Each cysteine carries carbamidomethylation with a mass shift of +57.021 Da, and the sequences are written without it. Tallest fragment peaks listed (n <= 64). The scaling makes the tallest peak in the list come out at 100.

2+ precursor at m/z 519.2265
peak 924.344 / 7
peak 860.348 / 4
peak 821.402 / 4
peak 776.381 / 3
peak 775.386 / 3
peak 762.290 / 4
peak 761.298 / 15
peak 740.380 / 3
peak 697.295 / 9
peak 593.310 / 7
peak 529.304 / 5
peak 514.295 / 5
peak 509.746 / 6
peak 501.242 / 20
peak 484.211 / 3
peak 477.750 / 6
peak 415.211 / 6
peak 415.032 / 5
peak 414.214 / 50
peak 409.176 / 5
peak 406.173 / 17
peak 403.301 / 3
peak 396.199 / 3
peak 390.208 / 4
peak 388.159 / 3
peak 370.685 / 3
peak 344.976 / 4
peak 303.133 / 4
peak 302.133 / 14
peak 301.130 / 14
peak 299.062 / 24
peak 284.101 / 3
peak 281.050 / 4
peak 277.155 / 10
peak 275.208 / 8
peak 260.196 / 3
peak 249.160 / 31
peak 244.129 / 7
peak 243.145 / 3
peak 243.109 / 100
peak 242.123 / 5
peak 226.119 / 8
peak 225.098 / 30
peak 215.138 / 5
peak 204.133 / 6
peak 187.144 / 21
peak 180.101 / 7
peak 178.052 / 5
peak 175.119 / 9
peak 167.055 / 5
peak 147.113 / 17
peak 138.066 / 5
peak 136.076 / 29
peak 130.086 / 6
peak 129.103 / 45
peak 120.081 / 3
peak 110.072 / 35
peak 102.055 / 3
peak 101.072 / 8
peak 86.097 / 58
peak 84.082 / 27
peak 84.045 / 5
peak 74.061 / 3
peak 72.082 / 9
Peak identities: y(1) +K = 147.113; y(2) +G = 204.133; y(6) = 761.298; b(2) +IY = 277.155; y(1)-H2O = 129.103; y(1)-NH3 = 130.086; y(6)-CH4SO = 697.295; a(2) = 249.160; immonium K-NH3 = 84.082; immonium L/I = 86.097; immonium Y = 136.076
Sequence: IYSM[+15.9949]CYGK
Estimated probability: 98%
Mods: oxidation on M4
Molecular formula: C45H68N10O14S2
Monoisotopic mass: 1036.4358 Da
Precursor error: +2.6 ppm
Explained intensity: 32%
Bonds covered: 3 of 7
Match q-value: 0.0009
Protein: Uncharacterized protein YDR514C (YDR514C, Q04408)
Organism: Saccharomyces cerevisiae

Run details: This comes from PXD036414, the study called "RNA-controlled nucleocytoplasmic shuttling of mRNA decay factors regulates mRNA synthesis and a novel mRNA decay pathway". Organism(s): Saccharomyces cerevisiae. FLAG-tagged Xrn1 interactome affinity purified from yeast, separated by SDS-PAGE, in-gel trypsin digestion, LC-MS/MS on Q Exactive. Conditions of this sample: treatment: anti-FLAG pull-down (bait Xrn1-FLAG); extract: SDS-PAGE in-gel tryptic digest. The protein sample was treated with trypsin for digestion. Data were collected with HCD fragmentation on Q Exactive.